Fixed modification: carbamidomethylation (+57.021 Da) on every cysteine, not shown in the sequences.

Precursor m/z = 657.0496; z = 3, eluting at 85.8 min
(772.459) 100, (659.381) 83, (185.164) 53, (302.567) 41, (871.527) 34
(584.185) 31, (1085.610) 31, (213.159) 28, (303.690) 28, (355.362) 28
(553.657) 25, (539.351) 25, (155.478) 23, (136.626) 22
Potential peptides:
  VIEGLGTTIDVVLSNGILR, 0.90
Precursor error: +0.7 ppm | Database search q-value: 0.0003 | Protein match: Eukaryotic translation initiation factor 5B (ASPBRDRAFT_193814, A0A1L9UTS9) | Protein positions: 705-723 | Protein's organism: Aspergillus brasiliensis | Measured neutral mass: 1968.127 Da | Order taken from the database: V1-I2, E3-I9, D10-V11, S14-R19
What each peak is:
- 185.164: a2
- 213.159: b2
- 659.381: y6
- 772.459: y7
- 871.527: y8
- 1085.610: y10

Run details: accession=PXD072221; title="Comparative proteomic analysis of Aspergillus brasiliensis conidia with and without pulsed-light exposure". Organism(s): Aspergillus brasiliensis CBS 101740. Sample details: strain: CBS 101740; material: conidia; treatment: pulsed light; dose: 1.24 J/cm2. Cleavage enzyme: trypsin. Acquired on Q Exactive HF.